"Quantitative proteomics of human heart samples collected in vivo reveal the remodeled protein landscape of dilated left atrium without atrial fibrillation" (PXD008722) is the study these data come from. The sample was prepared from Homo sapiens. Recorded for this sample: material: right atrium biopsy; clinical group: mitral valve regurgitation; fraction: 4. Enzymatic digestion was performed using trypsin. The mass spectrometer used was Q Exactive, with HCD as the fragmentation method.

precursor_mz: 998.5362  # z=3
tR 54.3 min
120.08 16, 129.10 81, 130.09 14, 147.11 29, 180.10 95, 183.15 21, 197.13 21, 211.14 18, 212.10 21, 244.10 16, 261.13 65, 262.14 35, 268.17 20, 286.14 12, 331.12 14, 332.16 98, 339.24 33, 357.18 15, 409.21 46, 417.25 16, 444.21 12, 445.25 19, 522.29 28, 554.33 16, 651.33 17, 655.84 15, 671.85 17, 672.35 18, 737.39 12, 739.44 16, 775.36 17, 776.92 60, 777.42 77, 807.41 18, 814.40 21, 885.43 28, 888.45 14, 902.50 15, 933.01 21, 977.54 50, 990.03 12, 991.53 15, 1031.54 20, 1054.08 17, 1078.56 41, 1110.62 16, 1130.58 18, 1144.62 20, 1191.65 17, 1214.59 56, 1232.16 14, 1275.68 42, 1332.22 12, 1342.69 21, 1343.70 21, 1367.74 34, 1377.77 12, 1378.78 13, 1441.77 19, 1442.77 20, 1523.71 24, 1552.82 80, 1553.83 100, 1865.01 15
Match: LM[Oxidation]ALSNEIKNPTIPLKSELAYEIFDK
Probability: 0.99
Alternatives: none found
Molecular formula: C136H221N31O42S; Share of listed intensity explained: 69%; Backbone bonds with an ion: 16 of 25; Species: Homo sapiens
Fragment annotation: Imm-F 120.08, y_1-H2O 129.10, y_1-NH3 130.09, y_1 147.11, internal IP-CO 183.15, b_2-CH4SO 197.13, internal IP 211.14, internal NP 212.10, b_2 261.13, y_2 262.14, b_3-CH4SO 268.17, internal SNE 331.12, b_3 332.16, internal PLK 339.24, y_3 409.21, a_4 417.25, internal LSNE 444.21, b_4 445.25, y_4 522.29, y_5 651.33, b_12-H2O++ 655.84, y_11++ 671.85, y_11++ isotope 672.35, b_7 775.36, y_13++ 776.92, y_13++ isotope 777.42, y_6 814.40, y_7 885.43, b_8 888.45, b_18-NH3++ 990.03, b_10 1130.58, y_10 1214.59, y_11 1342.69, y_11 isotope 1343.70, b_13-CH4SO 1377.77, b_13-CH4SO isotope 1378.78, b_13 1441.77, b_13 isotope 1442.77, y_13 1552.82, y_13 isotope 1553.83
Apparently also in the isolation window: VADALTNAVAHVDDMPNALSALSDLHAHK, 3+, precursor 999.50. Ions: b_3 286.14, b_4 357.18, y_7 807.41, y_9 991.53, y_10 1078.56, y_11 1191.65, b_15 1523.71